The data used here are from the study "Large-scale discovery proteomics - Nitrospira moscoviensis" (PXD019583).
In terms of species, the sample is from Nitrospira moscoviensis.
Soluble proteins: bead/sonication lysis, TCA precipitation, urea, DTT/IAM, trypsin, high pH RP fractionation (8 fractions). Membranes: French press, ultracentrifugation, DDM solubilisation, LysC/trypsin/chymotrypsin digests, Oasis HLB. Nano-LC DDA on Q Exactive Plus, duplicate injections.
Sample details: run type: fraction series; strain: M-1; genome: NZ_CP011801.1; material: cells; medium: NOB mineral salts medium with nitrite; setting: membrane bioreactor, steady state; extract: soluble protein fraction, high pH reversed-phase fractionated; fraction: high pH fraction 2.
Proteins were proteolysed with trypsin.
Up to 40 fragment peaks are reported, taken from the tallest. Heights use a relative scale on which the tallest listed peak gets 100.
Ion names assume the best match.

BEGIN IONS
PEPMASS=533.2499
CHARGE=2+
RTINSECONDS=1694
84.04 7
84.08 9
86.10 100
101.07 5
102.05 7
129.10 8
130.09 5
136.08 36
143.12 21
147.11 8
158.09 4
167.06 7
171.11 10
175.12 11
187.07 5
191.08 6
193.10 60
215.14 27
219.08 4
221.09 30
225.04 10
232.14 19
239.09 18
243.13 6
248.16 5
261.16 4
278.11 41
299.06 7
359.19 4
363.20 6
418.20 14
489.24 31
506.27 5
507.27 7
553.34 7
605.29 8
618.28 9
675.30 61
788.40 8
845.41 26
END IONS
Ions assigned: 84.04 E-H2O immonium, 86.10 L/I immonium, 102.05 E immonium, 136.08 Y immonium, 143.12 GL-CO internal, 158.09 y1-NH3, 171.11 GL internal, 175.12 y1, 187.07 GE internal, 193.10 a2, 221.09 b2, 232.14 y2, 278.11 b3, 418.20 y4, 489.24 y5, 618.28 y6, 675.30 y7, 845.41 y9
Sequences that fit: {"GYGLGEAGEGR": "99%"}
PTMs: none
Chemical formula: C44H68N14O17
Calculated mass: 1064.4887 Da
Precursor error: -3.2 ppm
Cleavages seen: 8 of 10
Stretches of unproven order: G1-Y2, G8-E9